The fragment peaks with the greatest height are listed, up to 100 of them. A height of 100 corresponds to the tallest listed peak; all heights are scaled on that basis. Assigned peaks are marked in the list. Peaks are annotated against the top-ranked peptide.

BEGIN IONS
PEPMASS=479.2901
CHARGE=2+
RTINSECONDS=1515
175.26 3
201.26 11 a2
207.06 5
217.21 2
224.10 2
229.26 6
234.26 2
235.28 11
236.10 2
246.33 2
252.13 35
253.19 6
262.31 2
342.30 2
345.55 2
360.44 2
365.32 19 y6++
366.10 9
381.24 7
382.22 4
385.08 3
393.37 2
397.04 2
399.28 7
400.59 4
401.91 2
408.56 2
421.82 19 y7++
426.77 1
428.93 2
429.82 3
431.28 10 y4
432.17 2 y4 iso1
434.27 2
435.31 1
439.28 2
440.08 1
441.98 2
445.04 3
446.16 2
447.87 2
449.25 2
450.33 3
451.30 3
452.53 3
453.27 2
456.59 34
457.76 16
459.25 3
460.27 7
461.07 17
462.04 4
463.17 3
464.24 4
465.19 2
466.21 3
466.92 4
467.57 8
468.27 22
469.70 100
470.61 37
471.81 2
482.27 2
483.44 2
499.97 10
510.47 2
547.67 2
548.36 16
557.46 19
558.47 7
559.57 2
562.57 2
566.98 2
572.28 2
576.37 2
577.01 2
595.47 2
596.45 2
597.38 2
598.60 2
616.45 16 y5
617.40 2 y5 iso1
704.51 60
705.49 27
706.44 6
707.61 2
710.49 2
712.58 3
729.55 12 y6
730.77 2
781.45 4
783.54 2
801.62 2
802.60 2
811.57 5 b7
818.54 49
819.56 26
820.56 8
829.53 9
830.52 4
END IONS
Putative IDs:
  DLLK[Carbamidomethyl]ANVK | 35%
Observed mass: 956.566 Da

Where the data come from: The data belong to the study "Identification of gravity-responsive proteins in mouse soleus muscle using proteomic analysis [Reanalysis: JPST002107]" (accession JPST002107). Taxon: Mus musculus. Enzyme used for proteolysis: trypsin. Acquisition details: instrument LTQ Orbitrap Elite, fragmentation CID. Fragment m/z values are accurate only to about 0.5.